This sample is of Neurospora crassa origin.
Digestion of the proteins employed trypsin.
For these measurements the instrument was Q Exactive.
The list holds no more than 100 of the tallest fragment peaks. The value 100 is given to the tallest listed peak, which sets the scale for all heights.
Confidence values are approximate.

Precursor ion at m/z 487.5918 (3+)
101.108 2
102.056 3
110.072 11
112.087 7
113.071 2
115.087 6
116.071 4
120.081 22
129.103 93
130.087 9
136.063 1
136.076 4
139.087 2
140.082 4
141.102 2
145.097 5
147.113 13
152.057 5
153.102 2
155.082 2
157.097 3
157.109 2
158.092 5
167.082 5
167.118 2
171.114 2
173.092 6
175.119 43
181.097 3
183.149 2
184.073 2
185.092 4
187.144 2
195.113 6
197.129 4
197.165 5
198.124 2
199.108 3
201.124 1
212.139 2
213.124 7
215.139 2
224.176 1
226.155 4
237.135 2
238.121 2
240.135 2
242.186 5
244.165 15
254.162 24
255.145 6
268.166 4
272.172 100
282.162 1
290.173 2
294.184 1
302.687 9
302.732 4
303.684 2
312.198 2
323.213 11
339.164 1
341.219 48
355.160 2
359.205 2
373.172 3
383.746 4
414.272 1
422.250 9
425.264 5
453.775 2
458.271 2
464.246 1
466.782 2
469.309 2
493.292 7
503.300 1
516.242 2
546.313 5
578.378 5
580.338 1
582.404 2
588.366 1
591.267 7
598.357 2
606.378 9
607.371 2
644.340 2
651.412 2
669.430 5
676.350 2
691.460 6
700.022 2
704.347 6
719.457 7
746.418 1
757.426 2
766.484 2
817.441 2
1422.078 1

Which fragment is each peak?
imm K = 101.108, imm E = 102.056, imm R-NH3 = 112.087, y1-H2O = 157.109, y1-NH3 = 158.092, y1 = 175.119, b2-NH3 = 237.135, b2 = 254.162, y2-NH3 = 255.145, y2 = 272.172, internal KED-H2O = 355.160, internal KED = 373.172, b4-H3PO4 = 422.250, b5-H3PO4 = 493.292, y4 = 516.242, b10-H3PO4++ = 546.313, b5 = 591.267, b6-H3PO4 = 606.378, y5 = 644.340, b6 = 704.347, b7-H3PO4 = 719.457, y6 = 757.426, b7 = 817.441

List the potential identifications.
RPS[+79.9663]VAIIKEDPR (almost certain, 99%)

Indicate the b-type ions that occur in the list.
b2, b5, b6 and b7.

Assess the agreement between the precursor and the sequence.
A theoretical m/z of 487.5922 puts the error at -0.9 ppm.